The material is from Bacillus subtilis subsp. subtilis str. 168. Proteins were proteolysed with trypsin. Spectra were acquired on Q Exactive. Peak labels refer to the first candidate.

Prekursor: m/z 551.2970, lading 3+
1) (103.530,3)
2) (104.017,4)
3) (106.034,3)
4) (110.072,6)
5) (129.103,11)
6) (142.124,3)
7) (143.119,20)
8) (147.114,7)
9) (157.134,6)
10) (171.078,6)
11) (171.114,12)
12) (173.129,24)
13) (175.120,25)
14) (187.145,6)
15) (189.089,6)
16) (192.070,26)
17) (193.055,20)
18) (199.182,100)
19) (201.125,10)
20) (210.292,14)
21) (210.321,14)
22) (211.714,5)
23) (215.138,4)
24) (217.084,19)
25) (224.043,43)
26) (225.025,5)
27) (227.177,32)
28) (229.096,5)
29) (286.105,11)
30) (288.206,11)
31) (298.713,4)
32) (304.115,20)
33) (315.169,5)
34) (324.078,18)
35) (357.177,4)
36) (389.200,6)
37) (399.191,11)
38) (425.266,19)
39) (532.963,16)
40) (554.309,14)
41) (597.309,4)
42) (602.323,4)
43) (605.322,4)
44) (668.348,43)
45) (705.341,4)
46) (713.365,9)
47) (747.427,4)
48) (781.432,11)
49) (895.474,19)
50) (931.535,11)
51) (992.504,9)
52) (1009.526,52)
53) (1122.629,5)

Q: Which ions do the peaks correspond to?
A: 110.072: imm H; 173.129: internal SI-CO; 175.120: y1; 189.089: internal TD-CO; 199.182: a2; 201.125: internal SI; 217.084: internal TD; 227.177: b2; 229.096: internal NN; 286.105: internal TDS-H2O; 288.206: y2; 304.115: internal TDS; 315.169: internal SIN; 425.266: y3; 554.309: y4; 605.322: y10²⁺; 668.348: y5; 713.365: y12²⁺; 781.432: y6; 895.474: y7; 992.504: y8-NH3; 1009.526: y8

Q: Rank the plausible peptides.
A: ILTDSINNLNEHLR (very high)

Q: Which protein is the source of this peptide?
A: Small ribosomal subunit protein uS15 (rpsO, P21473), residues 31 to 44.

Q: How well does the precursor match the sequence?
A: Taking 551.2969 as the calculated m/z, the error equals +0.1 ppm.

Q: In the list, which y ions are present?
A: y1, y2, y3, y4, y5, y6, y7, y8, y10 and y12.

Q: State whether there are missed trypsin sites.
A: Missed cleavages: none.